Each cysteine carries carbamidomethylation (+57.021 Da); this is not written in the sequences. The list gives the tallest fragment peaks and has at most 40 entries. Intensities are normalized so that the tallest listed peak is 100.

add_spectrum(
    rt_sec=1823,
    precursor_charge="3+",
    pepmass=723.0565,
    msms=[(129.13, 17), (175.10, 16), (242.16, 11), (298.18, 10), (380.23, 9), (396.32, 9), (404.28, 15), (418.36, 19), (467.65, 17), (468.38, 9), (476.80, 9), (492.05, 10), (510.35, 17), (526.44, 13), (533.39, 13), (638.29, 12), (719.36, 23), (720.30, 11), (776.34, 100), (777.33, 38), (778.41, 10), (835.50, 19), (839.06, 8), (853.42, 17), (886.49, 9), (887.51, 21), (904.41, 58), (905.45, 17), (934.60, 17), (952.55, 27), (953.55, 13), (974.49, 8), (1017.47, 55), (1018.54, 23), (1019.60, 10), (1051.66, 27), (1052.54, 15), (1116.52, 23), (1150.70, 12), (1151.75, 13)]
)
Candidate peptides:
* KNPAVQAGSVVVLQGGEETQR (0.99)
Molecular formula: C91H155N29O32 | Calculated mass: 2166.1393 Da | Error: +3.9 ppm | Bonds covered: 12 of 20 | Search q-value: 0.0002 | Observed mass: 2166.148 Da | Residues the ladder does not order: K1-V5, A7-S9, G16-E17, T19-Q20
Peak identities: y1 = 175.10 | y3 = 404.28 | b10²⁺ = 476.80 | b5 = 510.35 | b11²⁺ = 526.44 | y4 = 533.39 | b6 = 638.29 | y6 = 719.36 | y6 13C = 720.30 | y7 = 776.34 | y7 13C = 777.33 | b9-H2O = 835.50 | b9 = 853.42 | y8-H2O = 886.49 | y8 = 904.41 | y8 13C = 905.45 | b10 = 952.55 | b10 13C = 953.55 | y9 = 1017.47 | y9 13C = 1018.54 | b11 = 1051.66 | b11 13C = 1052.54 | y10 = 1116.52 | b12 = 1150.70

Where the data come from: The material is from Sus scrofa domesticus. Proteolysis: trypsin. The measurements used Orbitrap Fusion as the mass spectrometer and HCD for fragmentation. Low-resolution MS/MS; allow 0.5 m/z on fragment masses.